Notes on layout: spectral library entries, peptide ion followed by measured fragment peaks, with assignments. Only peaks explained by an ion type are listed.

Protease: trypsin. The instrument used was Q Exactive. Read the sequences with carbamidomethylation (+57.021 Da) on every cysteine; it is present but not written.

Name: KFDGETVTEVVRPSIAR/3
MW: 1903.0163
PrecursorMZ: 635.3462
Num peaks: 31
101.107 7 a1
112.087 2 immonium R-NH3
120.081 15 immonium F
145.061 2 internal DG-CO
173.055 25 internal DG
175.119 23 y1
187.072 2 internal GE
258.161 2 b2-H2O
259.144 2 b2-NH3
263.102 3 internal FD
276.170 7 b2
391.198 8 b3
449.283 11 y8 2+
543.320 12 y5
564.330 3 y10 2+
577.261 2 b5
613.862 8 y11 2+
629.339 3 precursor-H2O 3+
629.671 10 precursor-NH3 3+
664.389 26 y12 2+
682.397 6 y6-NH3
728.905 9 y13 2+
748.411 3 y14-H2O 2+
757.420 73 y14 2+
781.463 3 y7-NH3
806.423 3 y15-NH3 2+
806.923 3 y15-NH3 2+ isotope
814.933 84 y15 2+
879.455 7 y16-H2O 2+
888.467 100 y16 2+
1110.617 9 y10-NH3
How sure: 99%